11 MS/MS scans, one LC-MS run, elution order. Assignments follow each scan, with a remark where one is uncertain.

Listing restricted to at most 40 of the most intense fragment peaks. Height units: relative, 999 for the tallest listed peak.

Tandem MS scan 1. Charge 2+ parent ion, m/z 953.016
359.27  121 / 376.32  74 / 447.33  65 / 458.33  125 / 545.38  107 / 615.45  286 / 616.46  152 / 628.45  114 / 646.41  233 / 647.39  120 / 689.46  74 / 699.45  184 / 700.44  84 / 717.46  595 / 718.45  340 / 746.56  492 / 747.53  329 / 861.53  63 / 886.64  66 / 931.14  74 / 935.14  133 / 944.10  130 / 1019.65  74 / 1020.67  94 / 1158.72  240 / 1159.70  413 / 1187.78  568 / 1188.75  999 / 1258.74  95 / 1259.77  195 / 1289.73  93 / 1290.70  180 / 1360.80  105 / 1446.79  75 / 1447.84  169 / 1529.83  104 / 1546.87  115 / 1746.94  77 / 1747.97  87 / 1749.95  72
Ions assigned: 717.46 -> b5+, 1187.78 -> y10+, 746.56 -> y5+, 718.45 -> b5+ iso1, 615.45 -> y4+, 1158.72 -> b10+, 646.41 -> b4+, 699.45 -> b5-H2O+, 616.46 -> y4+ iso1, 458.33 -> b2+, 359.27 -> b1+, 647.39 -> b4+ iso1, 628.45 -> b4-H2O+, 545.38 -> b3+, 1258.74 -> y11+, 1289.73 -> b11+, 700.44 -> b5-H2O+ iso1, 1446.79 -> y13+, 689.46 -> a5+, 1019.65 -> y8+, 376.32 -> y1+, 447.33 -> y2+, 861.53 -> y6+
Rank 1: (+229.16)-EVSTAPAGTDMPAAK(+229.16) selected as M+1 (99%)
Formula: C76[13C]8H140N18[15N]2O27S | Monoisotopic mass: 1903.0127 Da | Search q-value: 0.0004 | Observed mass: 1904.017 Da (M+1 peak)

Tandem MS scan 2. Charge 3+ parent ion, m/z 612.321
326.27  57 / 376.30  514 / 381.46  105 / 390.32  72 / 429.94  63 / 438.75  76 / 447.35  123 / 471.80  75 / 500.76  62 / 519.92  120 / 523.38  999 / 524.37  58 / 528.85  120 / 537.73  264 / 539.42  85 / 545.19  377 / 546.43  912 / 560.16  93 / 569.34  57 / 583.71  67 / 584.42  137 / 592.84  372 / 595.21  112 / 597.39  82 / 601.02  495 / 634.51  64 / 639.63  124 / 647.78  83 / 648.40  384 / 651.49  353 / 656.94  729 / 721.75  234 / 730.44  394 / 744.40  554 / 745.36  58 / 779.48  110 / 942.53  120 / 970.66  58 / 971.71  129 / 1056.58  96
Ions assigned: 523.38 -> y2+, 546.43 -> y7++, 656.94 -> b11++, 744.40 -> b6+, 376.30 -> y1+, 730.44 -> b12++, 592.84 -> b10++, 651.49 -> y3+, 447.35 -> y5++, 528.85 -> b9++, 519.92 -> b9-H2O++, 942.53 -> b8+, 779.48 -> y4+, 1056.58 -> b9+, 647.78 -> b11-H2O++, 471.80 -> b8++, 390.32 -> y4++, 634.51 -> y3-NH3+, 745.36 -> b6+ iso1, 524.37 -> y2+ iso1, 326.27 -> y3++
Rank 1: SPHFFQPTNQQFK(+229.16) (99%)
Formula: C83[13C]4H124N21[15N]O22 | Monoisotopic mass: 1833.9365 Da | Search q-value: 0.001 | Observed mass: 1833.941 Da

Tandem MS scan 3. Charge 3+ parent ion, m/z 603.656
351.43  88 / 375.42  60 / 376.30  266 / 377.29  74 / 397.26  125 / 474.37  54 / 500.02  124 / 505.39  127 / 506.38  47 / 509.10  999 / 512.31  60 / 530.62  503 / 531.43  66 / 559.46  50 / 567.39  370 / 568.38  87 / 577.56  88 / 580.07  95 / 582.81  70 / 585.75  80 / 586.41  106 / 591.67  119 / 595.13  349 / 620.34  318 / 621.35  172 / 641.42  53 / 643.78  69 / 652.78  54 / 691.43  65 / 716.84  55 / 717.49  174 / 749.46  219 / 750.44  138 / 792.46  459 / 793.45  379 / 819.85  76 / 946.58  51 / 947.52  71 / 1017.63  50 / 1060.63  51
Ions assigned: 509.10 -> y7++, 530.62 -> b8++, 792.46 -> b5+, 595.13 -> b9++, 620.34 -> y3+, 376.30 -> y1+, 749.46 -> y4+, 621.35 -> y3+ iso1, 750.44 -> y4+ iso1, 505.39 -> y2+, 500.02 -> y7-H2O++, 585.75 -> b9-H2O++, 377.29 -> y1+ iso1, 691.43 -> b4+, 375.42 -> y4++, 716.84 -> b11++, 946.58 -> b7+, 559.46 -> y8++, 506.38 -> y2+ iso1
Rank 1: (+229.16)-LTSC(+57.02)TPGLEDEK(+229.16) selected as M+1 (99%)
Formula: C71[13C]8H132N16[15N]2O27S | Monoisotopic mass: 1806.9439 Da | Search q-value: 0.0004 | Observed mass: 1807.946 Da (M+1 peak)

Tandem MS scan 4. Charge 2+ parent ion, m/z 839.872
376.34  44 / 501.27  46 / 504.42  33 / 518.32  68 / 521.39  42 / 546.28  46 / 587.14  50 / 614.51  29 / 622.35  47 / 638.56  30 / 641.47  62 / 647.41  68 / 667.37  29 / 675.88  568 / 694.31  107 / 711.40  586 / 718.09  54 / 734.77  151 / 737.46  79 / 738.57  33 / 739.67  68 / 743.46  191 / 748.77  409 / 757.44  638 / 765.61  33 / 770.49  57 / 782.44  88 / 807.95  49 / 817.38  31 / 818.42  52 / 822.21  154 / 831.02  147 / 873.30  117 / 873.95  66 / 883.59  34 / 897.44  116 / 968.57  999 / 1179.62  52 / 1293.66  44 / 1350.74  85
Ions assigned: 968.57 -> b6+, 711.40 -> y6+, 831.02 -> precursor-H2O++, 897.44 -> b5+, 694.31 -> y6-NH3+, 782.44 -> y7+, 1350.74 -> b10+, 737.46 -> b4+, 1179.62 -> b8+, 622.35 -> b3+, 1293.66 -> b9+, 521.39 -> b2+, 738.57 -> b4+ iso1, 504.42 -> b2-NH3+, 614.51 -> y5+
Rank 1: (+229.16)-YQTDC(+57.02)APNNGYF (99%)
Formula: C71[13C]4H104N17[15N]O24S | Monoisotopic mass: 1677.7296 Da | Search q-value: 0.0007 | Observed mass: 1677.729 Da | Specificity: one end was not made by the enzyme

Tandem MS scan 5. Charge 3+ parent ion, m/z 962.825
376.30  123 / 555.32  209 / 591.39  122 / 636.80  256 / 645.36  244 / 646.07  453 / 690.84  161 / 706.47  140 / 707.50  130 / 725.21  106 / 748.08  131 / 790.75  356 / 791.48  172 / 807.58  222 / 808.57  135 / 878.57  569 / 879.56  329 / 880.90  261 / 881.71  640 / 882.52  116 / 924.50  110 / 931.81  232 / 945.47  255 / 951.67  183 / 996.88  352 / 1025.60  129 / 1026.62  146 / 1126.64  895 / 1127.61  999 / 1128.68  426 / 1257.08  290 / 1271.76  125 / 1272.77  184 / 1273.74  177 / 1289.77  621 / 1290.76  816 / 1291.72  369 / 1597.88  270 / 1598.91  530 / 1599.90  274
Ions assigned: 1126.64 -> b8+, 1289.77 -> y10+, 878.57 -> y6+, 790.75 -> b13-H2O++, 879.56 -> y6+ iso1, 1597.88 -> b13+, 880.90 -> y15++, 645.36 -> y10++, 931.81 -> y16++, 807.58 -> y5+, 1272.77 -> y10-NH3+, 1273.74 -> y10-NH3+ iso1, 706.47 -> y4+, 808.57 -> y5+ iso1, 1025.60 -> b7+, 1271.76 -> y10-H2O+, 376.30 -> y1+, 591.39 -> y3+, 924.50 -> b6+
Rank 1: (+229.16)-ESVTDYTTPSSSLPNTVATN(+0.98)NTK(+229.16) (75%) / (+229.16)-ESVTDYTTPSSSLPNTVATNN(+0.98)TK(+229.16) (15%)
Positional isomers that this scan does not fully resolve.
Observed mass: 2885.453 Da

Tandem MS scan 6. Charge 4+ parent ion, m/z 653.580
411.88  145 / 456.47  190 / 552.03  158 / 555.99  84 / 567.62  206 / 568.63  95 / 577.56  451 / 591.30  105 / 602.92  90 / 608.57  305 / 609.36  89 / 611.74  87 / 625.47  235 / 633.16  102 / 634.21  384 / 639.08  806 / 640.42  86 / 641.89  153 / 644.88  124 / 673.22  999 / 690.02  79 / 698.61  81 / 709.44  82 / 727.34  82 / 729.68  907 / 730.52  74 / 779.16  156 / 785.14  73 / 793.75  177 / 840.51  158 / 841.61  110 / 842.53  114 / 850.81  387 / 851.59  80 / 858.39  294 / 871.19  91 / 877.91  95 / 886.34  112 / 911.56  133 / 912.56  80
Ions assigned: 673.22 -> y11++, 729.68 -> y12++, 850.81 -> y14++, 608.57 -> y10++, 793.75 -> y13++, 840.51 -> b5+, 911.56 -> b6+, 886.34 -> y15++, 841.61 -> b5+ iso1, 591.30 -> y15+++, 640.42 -> b3+, 727.34 -> b4+, 698.61 -> b10++, 912.56 -> b6+ iso1
Rank 1: (+229.16)-SC(+57.02)YSLANQLELNPDFSRPNR selected as M+1 (85%)
Formula: C109[13C]4H177N32[15N]O36S | Monoisotopic mass: 2609.2859 Da | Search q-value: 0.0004 | Observed mass: 2610.291 Da (M+1 peak)

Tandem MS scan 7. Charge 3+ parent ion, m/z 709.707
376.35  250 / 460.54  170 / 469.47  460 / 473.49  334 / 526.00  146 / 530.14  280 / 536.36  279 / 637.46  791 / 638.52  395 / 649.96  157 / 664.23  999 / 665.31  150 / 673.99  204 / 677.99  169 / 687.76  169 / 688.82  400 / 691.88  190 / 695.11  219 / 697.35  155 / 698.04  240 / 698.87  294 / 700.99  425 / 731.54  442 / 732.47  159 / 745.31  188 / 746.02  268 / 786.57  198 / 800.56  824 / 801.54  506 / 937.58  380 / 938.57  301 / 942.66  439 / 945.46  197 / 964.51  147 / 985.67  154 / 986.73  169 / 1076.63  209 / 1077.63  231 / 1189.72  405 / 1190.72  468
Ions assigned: 664.23 -> b10++, 800.56 -> y4+, 637.46 -> y3+, 801.54 -> y4+ iso1, 469.47 -> y5++, 731.54 -> b5+, 1189.72 -> b9+, 638.52 -> y3+ iso1, 937.58 -> y5+, 473.49 -> b7-H2O++, 698.87 -> y9++, 530.14 -> b8-H2O++, 536.36 -> y2+, 376.35 -> y1+, 1076.63 -> b8+, 745.31 -> b11++, 732.47 -> b5+ iso1, 526.00 -> y6++
Rank 1: (+229.16)-DGLTDMTLLHYTC(+57.02)K(+229.16) selected as M+1 (99%)
Formula: C87[13C]8H154N20[15N]2O28S2 | Monoisotopic mass: 2125.0953 Da | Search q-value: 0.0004 | Observed mass: 2126.099 Da (M+1 peak)

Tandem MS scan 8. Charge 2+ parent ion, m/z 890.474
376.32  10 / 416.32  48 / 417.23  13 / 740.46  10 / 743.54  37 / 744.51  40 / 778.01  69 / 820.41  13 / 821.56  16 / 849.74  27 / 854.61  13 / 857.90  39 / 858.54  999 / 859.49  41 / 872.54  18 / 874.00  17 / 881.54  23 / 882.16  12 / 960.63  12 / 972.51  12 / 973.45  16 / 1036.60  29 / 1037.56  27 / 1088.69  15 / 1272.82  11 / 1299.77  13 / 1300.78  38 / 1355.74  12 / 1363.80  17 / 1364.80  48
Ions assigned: nothing assigned
Rank 1: unidentified
Observed mass: 1778.933 Da

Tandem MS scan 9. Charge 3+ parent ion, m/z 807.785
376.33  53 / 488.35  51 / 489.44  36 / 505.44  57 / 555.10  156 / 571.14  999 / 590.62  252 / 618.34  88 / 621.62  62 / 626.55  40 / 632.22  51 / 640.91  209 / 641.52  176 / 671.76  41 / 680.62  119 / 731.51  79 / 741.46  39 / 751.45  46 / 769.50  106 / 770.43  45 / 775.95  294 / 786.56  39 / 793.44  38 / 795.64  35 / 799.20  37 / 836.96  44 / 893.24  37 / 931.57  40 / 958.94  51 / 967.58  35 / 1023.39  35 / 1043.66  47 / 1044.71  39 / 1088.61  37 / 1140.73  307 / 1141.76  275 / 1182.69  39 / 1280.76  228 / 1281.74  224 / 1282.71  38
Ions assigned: 571.14 -> y8++, 1140.73 -> y8+, 1141.76 -> y8+ iso1, 590.62 -> b9++, 1280.76 -> b10+, 1281.74 -> b10+ iso1, 640.91 -> b10++, 555.10 -> b8++, 680.62 -> b11-H2O++, 769.50 -> b5+, 618.34 -> y3+, 731.51 -> y4+, 621.62 -> y9++, 505.44 -> y2+, 376.33 -> y1+, 1043.66 -> y7+, 751.45 -> b5-H2O+, 770.43 -> b5+ iso1, 1044.71 -> y7+ iso1, 741.46 -> a5+
Rank 1: (+229.16)-EEPPSPIEATPPQSLLEK(+229.16) selected as M+1 (99%)
Formula: C103[13C]8H180N22[15N]2O35 | Monoisotopic mass: 2419.3252 Da | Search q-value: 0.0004 | Observed mass: 2420.333 Da (M+1 peak)

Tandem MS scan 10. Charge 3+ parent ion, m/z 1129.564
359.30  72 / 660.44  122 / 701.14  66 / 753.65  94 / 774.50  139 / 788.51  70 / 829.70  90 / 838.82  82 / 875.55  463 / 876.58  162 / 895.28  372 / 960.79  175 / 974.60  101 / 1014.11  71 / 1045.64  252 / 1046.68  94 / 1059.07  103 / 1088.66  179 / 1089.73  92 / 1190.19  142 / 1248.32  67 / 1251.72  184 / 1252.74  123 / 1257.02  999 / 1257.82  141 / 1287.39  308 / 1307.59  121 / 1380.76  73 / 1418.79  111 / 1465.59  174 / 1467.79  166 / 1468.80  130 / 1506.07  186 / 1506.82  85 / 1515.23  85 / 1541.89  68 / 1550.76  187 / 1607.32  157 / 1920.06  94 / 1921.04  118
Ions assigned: 1257.02 -> y24++ or b22++, 875.55 -> y8+ or b6+, 895.28 -> b16-H2O++, 1045.64 -> b8+, 1251.72 -> y11+, 1088.66 -> y10+, 960.79 -> b17++, 1465.59 -> b26++, 1467.79 -> y13+, 774.50 -> y7+, 1468.80 -> y13+ iso1, 1252.74 -> y11+ iso1, 660.44 -> y6+, 1307.59 -> b23++, 1921.04 -> b17+ iso1, 1418.79 -> b12+, 974.60 -> y9+, 1920.06 -> b17+, 753.65 -> b13++, 1046.68 -> b8+ iso1, 1089.73 -> y10+ iso1, 1380.76 -> y12+, 359.30 -> y3+, 788.51 -> b5+
Rank 1: (+229.16)-QTAEESGITNSASSTLLSEYNVTNN(+0.98)SVALR (70%) / (+229.16)-QTAEESGITNSASSTLLSEYNVTN(+0.98)NSVALR (15%)
Positional isomers that this scan does not fully resolve.
Observed mass: 3385.670 Da

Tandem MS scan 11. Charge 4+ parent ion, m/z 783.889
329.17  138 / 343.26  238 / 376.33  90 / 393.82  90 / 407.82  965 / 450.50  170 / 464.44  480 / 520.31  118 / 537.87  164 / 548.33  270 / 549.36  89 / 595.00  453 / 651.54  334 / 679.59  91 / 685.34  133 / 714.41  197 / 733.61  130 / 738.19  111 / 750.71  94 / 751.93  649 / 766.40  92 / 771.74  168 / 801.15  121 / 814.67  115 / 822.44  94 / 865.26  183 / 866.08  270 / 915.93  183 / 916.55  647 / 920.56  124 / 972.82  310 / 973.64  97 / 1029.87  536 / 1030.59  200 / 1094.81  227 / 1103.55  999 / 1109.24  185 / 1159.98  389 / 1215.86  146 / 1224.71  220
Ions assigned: 407.82 -> b5++, 1029.87 -> y17++, 464.44 -> b6++, 595.00 -> b8++, 1159.98 -> y19++, 651.54 -> b9++, 972.82 -> y16++, 548.33 -> b3+, 343.26 -> b4++ or y2-H2O+, 865.26 -> y14++, 915.93 -> y15++, 537.87 -> b7++, 685.34 -> b4+, 920.56 -> y7+, 801.15 -> y13++, 520.31 -> a3+, 738.19 -> b17+++, 766.40 -> b11++, 679.59 -> y11++, 549.36 -> b3+ iso1
Rank 1: (+229.16)-GNFHEIFNLTENERPLAVC(+57.02)ENGWR selected as M+1 (70%) / (+229.16)-GNFHEIFNLTENERPLAVC(+57.02)EN(+0.98)GWR (20%) / (+229.16)-GNFHEIFNLTEN(+0.98)ERPLAVC(+57.02)ENGWR (5%)
The 1 Da shift has two readings: isotope or deamidation.
Observed mass: 3131.527 Da (M+1 peak)

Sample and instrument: The sample is from Homo sapiens. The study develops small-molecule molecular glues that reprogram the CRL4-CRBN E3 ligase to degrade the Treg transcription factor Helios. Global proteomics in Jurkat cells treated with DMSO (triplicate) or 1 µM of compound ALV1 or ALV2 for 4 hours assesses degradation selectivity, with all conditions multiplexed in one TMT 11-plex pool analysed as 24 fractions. Experimental condition: run type: fraction series; strain: Jurkat; material: cells; health: T-cell acute lymphoblastic leukemia cell line; time: 4 hours; tmt channels: vehicle (DMSO) x3, ALV1 1 µM, ALV2 1 µM; fraction: 17. Enzyme used for proteolysis: trypsin. Instrument: Orbitrap Fusion Lumos; fragmentation: CID. Expect fragment mass errors of up to 0.5 m/z.